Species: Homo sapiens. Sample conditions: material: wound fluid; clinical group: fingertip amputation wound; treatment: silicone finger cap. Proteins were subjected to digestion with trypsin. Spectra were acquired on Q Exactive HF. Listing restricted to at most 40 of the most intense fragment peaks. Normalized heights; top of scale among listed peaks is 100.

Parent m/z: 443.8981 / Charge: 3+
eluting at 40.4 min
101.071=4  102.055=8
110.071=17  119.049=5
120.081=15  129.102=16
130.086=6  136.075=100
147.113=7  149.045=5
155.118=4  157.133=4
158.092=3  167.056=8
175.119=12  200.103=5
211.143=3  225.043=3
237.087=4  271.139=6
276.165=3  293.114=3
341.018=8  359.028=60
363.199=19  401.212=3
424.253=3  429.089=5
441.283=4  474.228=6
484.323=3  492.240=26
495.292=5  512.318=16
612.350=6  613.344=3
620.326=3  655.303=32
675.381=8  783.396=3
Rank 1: KLAQAYYESTR (confidence 99%)
Theoretical neutral mass: 1328.6725 Da
Precursor error: +0.0 ppm
Share of listed intensity explained: 58%
From protein: Filaggrin (FLG, P20930)
Protein positions: 80-90
Organism: Homo sapiens
Specificity: one end was not made by the enzyme
Peaks accounted for: 101.071 immonium Q, 102.055 immonium E, 136.075 immonium Y, 158.092 y1-NH3, 175.119 y1, 200.103 int. AQ, 271.139 int. AQA, 276.165 y2, 293.114 int. YE, 363.199 y3, 424.253 b4-NH3, 441.283 b4, 474.228 y4-H2O, 484.323 a5, 492.240 y4, 495.292 b5-NH3, 512.318 b5, 655.303 y5, 675.381 b6